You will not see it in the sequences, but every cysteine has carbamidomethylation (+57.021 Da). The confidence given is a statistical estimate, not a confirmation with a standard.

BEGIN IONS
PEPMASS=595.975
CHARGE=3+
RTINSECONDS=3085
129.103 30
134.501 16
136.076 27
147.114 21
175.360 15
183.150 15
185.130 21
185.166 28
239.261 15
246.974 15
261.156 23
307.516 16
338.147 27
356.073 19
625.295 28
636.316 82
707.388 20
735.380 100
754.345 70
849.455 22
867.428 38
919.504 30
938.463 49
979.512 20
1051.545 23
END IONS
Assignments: b7 = 735.380; b6 = 636.316; y6 = 754.345; y8 = 938.463; y7 = 867.428; b9 = 919.504; y1-18 = 129.103; y5 = 625.295; b3 = 338.147; immonium Y = 136.076; y9 = 1051.545; y2 = 261.156; int. LA = 185.130; y1 = 147.114; a7 = 707.388
Ranked matches:
1. AHEIQGVLALENSYNK	firm
Modifications: none
Formula: C78H124N22O26
Monoisotopic mass: 1784.9057 Da
Share of listed intensity explained: 76%
Backbone bonds with an ion: 9 of 15
Species: Aspergillus oryzae
Measured neutral mass: 1784.903 Da
Order not shown by the fragments: A1-E3, I4-G6, N12-Y14

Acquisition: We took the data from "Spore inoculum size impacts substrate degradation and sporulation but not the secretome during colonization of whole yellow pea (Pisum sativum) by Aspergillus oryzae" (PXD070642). Species listed for the study: Lathyrus oleraceus and Aspergillus oryzae RIB40. Experimental condition: material: aqueous extract of colonized pea; time: 7 days; medium: whole yellow pea (solid-state fermentation). Cleaved with trypsin. Recorded on Orbitrap Exploris 480.